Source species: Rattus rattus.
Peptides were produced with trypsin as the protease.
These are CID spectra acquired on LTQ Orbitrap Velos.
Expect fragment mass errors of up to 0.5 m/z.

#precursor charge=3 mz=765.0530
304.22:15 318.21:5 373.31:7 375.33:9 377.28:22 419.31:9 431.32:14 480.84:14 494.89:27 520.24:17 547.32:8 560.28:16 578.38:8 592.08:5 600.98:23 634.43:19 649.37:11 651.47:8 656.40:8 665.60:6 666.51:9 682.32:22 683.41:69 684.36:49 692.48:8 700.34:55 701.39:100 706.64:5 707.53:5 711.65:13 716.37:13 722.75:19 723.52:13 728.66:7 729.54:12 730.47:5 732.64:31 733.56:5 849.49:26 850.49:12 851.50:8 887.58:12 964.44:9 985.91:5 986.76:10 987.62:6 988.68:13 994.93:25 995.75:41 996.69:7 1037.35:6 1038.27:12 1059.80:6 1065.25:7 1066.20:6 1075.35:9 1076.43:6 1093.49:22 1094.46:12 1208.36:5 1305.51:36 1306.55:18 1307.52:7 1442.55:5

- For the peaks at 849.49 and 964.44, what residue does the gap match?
  A difference of 114.95 is observed; it matches aspartate (D), residue mass 115.03.

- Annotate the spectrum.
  {"b(12)++": 995.75, "y(11)+": 1305.51, "b(3)++": 494.89, "y(7)+": 849.49, "b(5)++": 600.98, "y(9)+": 1093.49, "b(7)++": 722.75, "y(11)+ isotope": 1306.55, "y(4)+": 520.24, "y(2)+": 304.22, "b(3)+": 988.68, "b(10)++": 887.58, "y(9)+ isotope": 1094.46, "y(7)+ isotope": 850.49, "y(5)+": 649.37, "b(12)-H2O++": 986.76, "y(8)+": 964.44, "b(1)+": 419.31, "y(9)++": 547.32, "b(6)++": 665.60, "y(12)+": 1442.55}

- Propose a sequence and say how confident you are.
  (itraq8)-NK(itraq8)HPDEDTVESEER
Conf.: very strong, 99%